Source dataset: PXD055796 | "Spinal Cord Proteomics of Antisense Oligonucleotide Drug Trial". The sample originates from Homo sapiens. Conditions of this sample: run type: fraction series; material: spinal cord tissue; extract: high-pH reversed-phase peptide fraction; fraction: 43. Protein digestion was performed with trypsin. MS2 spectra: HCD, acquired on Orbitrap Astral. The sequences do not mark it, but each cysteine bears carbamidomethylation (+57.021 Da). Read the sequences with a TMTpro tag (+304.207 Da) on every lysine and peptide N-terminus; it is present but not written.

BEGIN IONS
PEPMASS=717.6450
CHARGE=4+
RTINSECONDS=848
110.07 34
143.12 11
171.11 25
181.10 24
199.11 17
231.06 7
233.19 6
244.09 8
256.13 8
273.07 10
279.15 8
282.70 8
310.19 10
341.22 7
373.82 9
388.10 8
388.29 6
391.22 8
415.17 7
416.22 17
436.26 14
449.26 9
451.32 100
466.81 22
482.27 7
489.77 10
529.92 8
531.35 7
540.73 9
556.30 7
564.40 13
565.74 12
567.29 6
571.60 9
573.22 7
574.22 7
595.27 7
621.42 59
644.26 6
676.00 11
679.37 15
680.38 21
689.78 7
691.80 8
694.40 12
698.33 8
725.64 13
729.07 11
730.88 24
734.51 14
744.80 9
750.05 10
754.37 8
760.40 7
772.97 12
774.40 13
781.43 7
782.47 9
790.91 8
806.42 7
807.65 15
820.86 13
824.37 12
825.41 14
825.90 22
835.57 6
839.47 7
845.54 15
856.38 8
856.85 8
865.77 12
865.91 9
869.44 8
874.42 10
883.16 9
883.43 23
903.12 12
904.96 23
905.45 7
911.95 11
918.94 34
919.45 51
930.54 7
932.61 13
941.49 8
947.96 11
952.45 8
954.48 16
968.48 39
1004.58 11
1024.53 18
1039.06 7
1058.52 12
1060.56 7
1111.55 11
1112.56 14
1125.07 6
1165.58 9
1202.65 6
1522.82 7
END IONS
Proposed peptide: MMITSQDVLH[Oxidation]SW[Oxidation]AVPTLGLK (0.75); M[Oxidation]M[Oxidation]ITSQDVLHSWAVPTLGLK (0.20)
Organism: Homo sapiens; Neutral mass: 2866.551 Da
Labelled peaks (top candidate): 451.32 (y1), 564.40 (y2), 282.70 (y2(2+)), 621.42 (y3), 734.51 (y4), 932.61 (y6), 466.81 (y6(2+)), 436.26 (b1), 567.29 (b2), 680.38 (b3), 781.43 (b4), 1111.55 (b7), 883.43 (b12(2+)), 918.94 (b13(2+)), 968.48 (b14(2+)), 874.42 (b12-H2O(2+)), 1058.52 (b16-H2O(2+)), 110.07 (H immonium), 919.45 (b13(2+) iso1), 1112.56 (b7 iso1)